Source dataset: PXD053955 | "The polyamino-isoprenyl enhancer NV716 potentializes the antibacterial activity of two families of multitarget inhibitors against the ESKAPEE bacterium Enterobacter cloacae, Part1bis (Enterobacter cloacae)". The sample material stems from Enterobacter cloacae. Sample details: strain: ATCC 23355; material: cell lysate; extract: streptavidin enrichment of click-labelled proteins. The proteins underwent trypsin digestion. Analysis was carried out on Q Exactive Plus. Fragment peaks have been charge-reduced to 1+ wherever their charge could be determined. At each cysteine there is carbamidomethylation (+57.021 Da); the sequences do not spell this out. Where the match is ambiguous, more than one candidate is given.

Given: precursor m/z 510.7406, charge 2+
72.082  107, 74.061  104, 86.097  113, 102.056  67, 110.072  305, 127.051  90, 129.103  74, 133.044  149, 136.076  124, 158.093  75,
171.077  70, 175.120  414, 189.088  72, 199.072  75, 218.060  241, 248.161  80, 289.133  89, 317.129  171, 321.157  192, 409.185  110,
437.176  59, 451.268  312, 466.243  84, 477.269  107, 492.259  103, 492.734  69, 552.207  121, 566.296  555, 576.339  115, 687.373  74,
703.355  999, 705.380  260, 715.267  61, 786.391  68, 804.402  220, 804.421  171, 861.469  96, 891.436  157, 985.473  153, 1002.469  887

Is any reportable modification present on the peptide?
No.

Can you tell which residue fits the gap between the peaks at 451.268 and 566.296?
The residue matching the gap of 115.028 is aspartate (D), residue mass 115.027.

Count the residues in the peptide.
It contains 8 residues.

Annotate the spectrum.
y1 175.120, y3 451.268, y4 566.296, y5 703.355, y6 804.402, y7 891.436, y1-NH3 158.093, y6-H2O 786.391, b2-H2O 199.072, b4-H2O 437.176, b5-H2O 552.207, b6-H2O 715.267, a1 102.056, a2 189.088, imm T 74.061, imm L/I 86.097, imm H 110.072, imm Y 136.076

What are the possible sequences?
ESTHDYLR, 99%

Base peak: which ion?
m/z 703.355 is identified as y5, representing the last 5 residues (HDYLR), charge 1+.

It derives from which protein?
Oxidoreductase (HWQ14_07395, A0A7H8UCG1), residues 181 to 188 (shared; other genes: 10).

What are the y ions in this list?
y1, y3, y4, y5, y6 and y7.